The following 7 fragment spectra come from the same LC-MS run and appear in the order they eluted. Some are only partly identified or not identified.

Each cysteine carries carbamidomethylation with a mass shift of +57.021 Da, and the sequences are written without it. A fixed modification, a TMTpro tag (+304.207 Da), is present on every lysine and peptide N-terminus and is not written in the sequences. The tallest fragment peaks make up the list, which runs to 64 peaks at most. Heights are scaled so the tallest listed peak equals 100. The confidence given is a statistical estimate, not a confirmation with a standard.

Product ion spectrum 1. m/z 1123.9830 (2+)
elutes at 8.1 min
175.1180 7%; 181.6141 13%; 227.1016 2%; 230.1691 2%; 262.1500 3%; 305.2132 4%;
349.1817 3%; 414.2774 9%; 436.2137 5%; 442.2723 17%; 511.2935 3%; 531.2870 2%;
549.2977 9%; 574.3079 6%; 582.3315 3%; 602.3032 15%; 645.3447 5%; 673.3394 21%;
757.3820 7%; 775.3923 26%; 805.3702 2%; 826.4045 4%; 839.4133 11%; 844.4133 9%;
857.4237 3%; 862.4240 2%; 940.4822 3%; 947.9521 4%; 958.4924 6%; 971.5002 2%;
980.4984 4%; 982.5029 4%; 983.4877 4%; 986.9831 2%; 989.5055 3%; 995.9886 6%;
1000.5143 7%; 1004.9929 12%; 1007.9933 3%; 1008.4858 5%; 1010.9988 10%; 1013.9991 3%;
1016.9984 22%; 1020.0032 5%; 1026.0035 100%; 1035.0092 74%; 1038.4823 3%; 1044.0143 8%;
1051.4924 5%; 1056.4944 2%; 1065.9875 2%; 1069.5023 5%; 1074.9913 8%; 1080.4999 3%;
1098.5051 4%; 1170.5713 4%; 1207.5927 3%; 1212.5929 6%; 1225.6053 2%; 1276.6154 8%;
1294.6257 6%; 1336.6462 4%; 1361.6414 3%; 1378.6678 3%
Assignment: HCAPS[Phospho]PDRS[Phospho]PELSSSR 99%
Ions assigned: 175.12 (y1); 262.15 (y2); 349.18 (y3); 436.21 (y4); 549.30 (y5); 775.39 (y7); 442.27 (b1); 602.30 (b2); 673.34 (b3); 531.29 (y5-H2O); 757.38 (y7-H2O); 844.41 (y8-H3PO4); 1000.51 (y9-H3PO4); 1212.59 (y11-H3PO4); 839.41 (b5-H3PO4); 1051.49 (b7-H3PO4); 1207.59 (b8-H3PO4); 414.28 (a1); 574.31 (a2); 645.34 (a3); 1074.99 (prec-H3PO4²⁺); 305.21 (whole tag)

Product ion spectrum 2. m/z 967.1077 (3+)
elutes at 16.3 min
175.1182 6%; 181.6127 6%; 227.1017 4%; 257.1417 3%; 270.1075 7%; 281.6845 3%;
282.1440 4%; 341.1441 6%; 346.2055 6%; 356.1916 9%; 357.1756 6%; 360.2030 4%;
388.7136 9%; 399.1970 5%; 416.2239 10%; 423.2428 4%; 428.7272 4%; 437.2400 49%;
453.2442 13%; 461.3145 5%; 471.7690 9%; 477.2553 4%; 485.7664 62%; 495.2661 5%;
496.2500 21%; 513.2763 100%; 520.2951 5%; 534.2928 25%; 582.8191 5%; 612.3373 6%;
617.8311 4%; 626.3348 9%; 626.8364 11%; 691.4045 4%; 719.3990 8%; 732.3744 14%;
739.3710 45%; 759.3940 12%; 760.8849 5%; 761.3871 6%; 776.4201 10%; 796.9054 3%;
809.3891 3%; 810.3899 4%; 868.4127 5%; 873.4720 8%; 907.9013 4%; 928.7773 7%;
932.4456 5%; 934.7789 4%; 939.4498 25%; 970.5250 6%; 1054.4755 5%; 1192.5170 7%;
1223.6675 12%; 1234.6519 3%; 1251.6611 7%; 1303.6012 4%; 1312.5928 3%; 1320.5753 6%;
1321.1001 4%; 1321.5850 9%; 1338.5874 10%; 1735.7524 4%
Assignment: REEGPPPPSPDGASS[Phospho]DAEPEPPSGR 65%; alternatively REEGPPPPSPDGAS[Phospho]SDAEPEPPSGR 30%
Ions assigned for the first candidate: 175.12 (y1); 416.22 (y4); 513.28 (y5); 257.14 (y5²⁺); 739.37 (y7); 868.41 (y8); 939.45 (y9); 1054.48 (y10); 461.31 (b1); 719.40 (b3); 360.20 (b3²⁺); 776.42 (b4); 388.71 (b4²⁺); 873.47 (b5); 437.24 (b5²⁺); 970.53 (b6); 485.77 (b6²⁺); 534.29 (b7²⁺); 582.82 (b8²⁺); 1251.66 (b9); 626.33 (b9²⁺); 732.37 (b11²⁺); 760.88 (b12²⁺); 399.20 (y4-NH3); 495.27 (y5-H2O); 496.25 (y5-NH3); 1338.59 (y14-H3PO4); 759.39 (b4-NH3); 428.73 (b5-NH3²⁺); 477.26 (b6-NH3²⁺); 691.40 (a3); 1223.67 (a9); 227.10 (internal-EP); 270.11 (internal-PDG); 282.14 (internal-PPS); 341.14 (internal-PDGA); 626.84 (b9²⁺+i); 761.39 (b12²⁺+i)

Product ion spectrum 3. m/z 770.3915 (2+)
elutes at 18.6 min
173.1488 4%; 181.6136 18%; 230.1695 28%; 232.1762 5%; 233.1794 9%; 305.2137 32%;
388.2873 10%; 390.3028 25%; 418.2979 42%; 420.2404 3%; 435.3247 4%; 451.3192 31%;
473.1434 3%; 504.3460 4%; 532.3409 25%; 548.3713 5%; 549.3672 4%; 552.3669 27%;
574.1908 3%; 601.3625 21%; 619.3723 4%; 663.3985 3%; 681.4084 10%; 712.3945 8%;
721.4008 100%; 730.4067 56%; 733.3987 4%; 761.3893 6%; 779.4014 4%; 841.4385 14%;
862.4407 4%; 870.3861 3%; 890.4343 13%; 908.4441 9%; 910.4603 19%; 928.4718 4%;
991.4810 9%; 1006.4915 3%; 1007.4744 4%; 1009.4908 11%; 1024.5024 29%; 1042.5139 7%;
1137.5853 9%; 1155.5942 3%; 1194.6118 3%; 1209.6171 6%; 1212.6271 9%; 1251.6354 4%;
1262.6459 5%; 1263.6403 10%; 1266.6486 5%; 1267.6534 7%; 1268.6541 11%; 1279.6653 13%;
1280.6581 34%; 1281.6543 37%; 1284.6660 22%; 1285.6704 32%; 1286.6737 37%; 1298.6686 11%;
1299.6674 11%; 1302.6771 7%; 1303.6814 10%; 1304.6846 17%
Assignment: LNS[Phospho]CETK 99%
Ions assigned: 451.32 (y1); 552.37 (y2); 681.41 (y3); 841.44 (y4); 418.30 (b1); 532.34 (b2); 663.40 (y3-H2O); 910.46 (y5-H3PO4); 1024.50 (y6-H3PO4); 601.36 (b3-H3PO4); 890.43 (b5-H3PO4); 991.48 (b6-H3PO4); 390.30 (a1); 504.35 (a2); 721.40 (prec-H3PO4²⁺); 761.39 (prec-H2O²⁺); 305.21 (whole tag)

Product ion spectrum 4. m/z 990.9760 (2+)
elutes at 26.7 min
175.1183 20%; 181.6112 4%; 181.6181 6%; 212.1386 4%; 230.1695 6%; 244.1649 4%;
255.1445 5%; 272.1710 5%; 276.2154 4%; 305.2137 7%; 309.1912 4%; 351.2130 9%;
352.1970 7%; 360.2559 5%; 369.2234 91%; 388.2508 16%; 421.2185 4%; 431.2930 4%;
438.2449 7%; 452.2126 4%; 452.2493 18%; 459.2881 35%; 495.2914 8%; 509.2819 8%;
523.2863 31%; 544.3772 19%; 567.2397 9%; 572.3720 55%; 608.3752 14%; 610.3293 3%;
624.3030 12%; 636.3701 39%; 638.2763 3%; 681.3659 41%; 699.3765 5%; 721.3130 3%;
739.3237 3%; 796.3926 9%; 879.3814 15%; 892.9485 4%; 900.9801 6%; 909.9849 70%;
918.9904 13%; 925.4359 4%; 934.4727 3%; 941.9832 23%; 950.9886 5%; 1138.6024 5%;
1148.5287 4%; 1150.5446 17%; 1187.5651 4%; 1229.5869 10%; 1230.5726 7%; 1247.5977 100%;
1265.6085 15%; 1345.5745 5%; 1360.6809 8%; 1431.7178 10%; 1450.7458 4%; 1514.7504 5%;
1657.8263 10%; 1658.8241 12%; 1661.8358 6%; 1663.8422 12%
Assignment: M[Oxidation]ALPPQEDATAS[Phospho]PPR 98%
Ions assigned: 175.12 (y1); 272.17 (y2); 369.22 (y3); 1345.57 (y12); 452.25 (b1); 523.29 (b2); 636.37 (b3); 255.14 (y2-NH3); 351.21 (y3-H2O); 352.20 (y3-NH3); 438.24 (y4-H3PO4); 509.28 (y5-H3PO4); 610.33 (y6-H3PO4); 681.37 (y7-H3PO4); 796.39 (y8-H3PO4); 925.44 (y9-H3PO4); 1150.54 (y11-H3PO4); 1247.60 (y12-H3PO4); 624.30 (y12-H3PO4²⁺); 1360.68 (y13-H3PO4); 721.31 (y13-NH3²⁺); 1431.72 (y14-H3PO4); 459.29 (b2-CH4SO); 572.37 (b3-CH4SO); 1138.60 (b8-CH4SO); 1514.75 (b12-H3PO4); 495.29 (a2); 608.38 (a3); 941.98 (prec-H3PO4²⁺); 452.21 (internal-PPQE); 567.24 (internal-PPQED); 638.28 (internal-PPQEDA); 305.21 (whole tag)

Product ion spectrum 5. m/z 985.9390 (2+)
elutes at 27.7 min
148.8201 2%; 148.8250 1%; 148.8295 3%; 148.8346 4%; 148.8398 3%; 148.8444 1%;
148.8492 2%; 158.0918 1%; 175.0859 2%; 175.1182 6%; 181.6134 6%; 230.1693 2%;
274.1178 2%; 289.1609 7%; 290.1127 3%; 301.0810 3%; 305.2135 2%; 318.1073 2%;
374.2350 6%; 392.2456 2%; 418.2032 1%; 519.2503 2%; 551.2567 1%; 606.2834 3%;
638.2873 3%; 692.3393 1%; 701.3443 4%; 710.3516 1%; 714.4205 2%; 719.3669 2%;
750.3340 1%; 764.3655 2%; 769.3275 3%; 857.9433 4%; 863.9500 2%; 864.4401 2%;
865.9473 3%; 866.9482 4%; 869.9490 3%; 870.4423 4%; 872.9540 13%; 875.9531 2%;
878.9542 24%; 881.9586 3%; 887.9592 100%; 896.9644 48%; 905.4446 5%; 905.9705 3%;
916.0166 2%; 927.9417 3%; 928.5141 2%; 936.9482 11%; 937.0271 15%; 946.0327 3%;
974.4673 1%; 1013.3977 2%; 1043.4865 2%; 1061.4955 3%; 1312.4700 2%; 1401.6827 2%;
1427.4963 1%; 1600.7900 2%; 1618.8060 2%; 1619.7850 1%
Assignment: S[Phospho]PSRSS[Phospho]WLSTEGGR 85%; alternatively S[Phospho]PSRS[Phospho]SWLSTEGGR 15%
Ions assigned for the first candidate: 175.12 (y1); 289.16 (y3); 418.20 (y4); 519.25 (y5); 606.28 (y6); 719.37 (y7); 905.44 (y8); 750.33 (y13²⁺); 158.09 (y1-NH3); 974.47 (y9-H3PO4); 1061.50 (y10-H3PO4); 1401.68 (y13-H3PO4); 551.26 (b2-H2O); 638.29 (b3-H2O); 714.42 (b4-H3PO4); 936.95 (prec-H3PO4²⁺); 305.21 (whole tag)

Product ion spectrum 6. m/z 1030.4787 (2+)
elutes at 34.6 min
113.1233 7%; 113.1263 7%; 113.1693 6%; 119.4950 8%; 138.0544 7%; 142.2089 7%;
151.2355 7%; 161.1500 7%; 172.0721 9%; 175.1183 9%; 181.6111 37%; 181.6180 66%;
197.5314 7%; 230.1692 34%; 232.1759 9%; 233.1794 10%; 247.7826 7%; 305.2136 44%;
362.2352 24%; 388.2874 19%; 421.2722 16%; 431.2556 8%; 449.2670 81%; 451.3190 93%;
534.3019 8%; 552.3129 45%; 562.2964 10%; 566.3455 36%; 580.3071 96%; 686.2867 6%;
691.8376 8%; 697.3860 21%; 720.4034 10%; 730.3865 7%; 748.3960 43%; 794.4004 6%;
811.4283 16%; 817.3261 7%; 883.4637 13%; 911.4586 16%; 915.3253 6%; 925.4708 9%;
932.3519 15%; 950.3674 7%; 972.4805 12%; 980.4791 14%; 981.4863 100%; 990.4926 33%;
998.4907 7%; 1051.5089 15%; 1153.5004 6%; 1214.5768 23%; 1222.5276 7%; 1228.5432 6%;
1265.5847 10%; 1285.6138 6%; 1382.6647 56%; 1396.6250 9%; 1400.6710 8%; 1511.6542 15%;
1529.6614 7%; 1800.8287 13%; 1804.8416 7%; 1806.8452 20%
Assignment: GSMPAYS[Phospho]GNNMDK 99%
Ions assigned: 451.32 (y1); 566.35 (y2); 697.39 (y3); 811.43 (y4); 925.47 (y5); 362.24 (b1); 449.27 (b2); 580.31 (b3); 748.40 (b5); 911.46 (b6); 794.40 (y4-NH3); 1051.51 (y7-H3PO4); 1214.58 (y8-H3PO4); 1285.61 (y9-H3PO4); 1382.66 (y10-H3PO4); 691.84 (y10-H3PO4²⁺); 431.26 (b2-H2O); 562.30 (b3-H2O); 730.39 (b5-H2O); 980.48 (b7-H3PO4); 1265.58 (b10-H3PO4); 1396.63 (b11-H3PO4); 1511.65 (b12-H3PO4); 421.27 (a2); 552.31 (a3); 720.40 (a5); 883.46 (a6); 981.49 (prec-H3PO4²⁺); 172.07 (internal-GN); 305.21 (whole tag)

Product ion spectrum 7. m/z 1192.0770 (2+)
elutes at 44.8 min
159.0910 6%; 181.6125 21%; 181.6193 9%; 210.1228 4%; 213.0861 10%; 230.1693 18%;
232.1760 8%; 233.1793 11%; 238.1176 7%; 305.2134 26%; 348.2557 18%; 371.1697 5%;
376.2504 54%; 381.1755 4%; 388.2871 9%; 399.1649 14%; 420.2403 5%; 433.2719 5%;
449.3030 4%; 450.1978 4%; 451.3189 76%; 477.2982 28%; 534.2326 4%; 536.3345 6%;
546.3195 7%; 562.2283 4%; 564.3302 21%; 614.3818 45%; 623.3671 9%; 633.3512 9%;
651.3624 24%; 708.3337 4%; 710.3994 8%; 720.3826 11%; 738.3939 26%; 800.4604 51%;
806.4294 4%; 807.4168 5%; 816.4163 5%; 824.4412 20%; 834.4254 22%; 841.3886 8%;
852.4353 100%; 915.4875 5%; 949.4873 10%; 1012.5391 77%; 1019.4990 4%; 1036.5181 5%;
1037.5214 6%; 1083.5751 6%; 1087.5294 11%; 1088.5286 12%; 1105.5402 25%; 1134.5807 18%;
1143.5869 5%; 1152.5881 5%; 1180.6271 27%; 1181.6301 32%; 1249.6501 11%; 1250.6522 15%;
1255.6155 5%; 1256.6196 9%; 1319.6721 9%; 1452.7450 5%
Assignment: ATSSSNPSS[Phospho]PAPDWYK 98%
Ions assigned: 451.32 (y1); 614.38 (y2); 800.46 (y3); 915.49 (y4); 1012.54 (y5); 1083.58 (y6); 1180.63 (y7); 376.25 (b1); 477.30 (b2); 564.33 (b3); 651.36 (b4); 738.39 (b5); 852.44 (b6); 949.49 (b7); 1036.52 (b8); 1249.65 (y8-H3PO4); 546.32 (b3-H2O); 633.35 (b4-H2O); 720.38 (b5-H2O); 834.43 (b6-H2O); 1019.50 (b8-NH3); 1105.54 (b9-H3PO4); 348.26 (a1); 449.30 (a2); 536.33 (a3); 623.37 (a4); 710.40 (a5); 824.44 (a6); 213.09 (internal-PD); 381.18 (internal-PAPD); 399.16 (internal-PDW); 562.23 (internal-PDWY); 159.09 (W immonium); 305.21 (whole tag); 1037.52 (b8+i); 1181.63 (y7+i); 1250.65 (y8-H3PO4+i)

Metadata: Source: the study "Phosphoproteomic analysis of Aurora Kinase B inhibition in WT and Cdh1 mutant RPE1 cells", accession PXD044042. Biological source: Homo sapiens. Experimental condition: strain: RPE1; material: cells; tmt mix: wild type and Cdh1 mutant, barasertib and untreated. Digestion: trypsin. Peptides were fragmented with HCD and the spectra were recorded on Orbitrap Eclipse.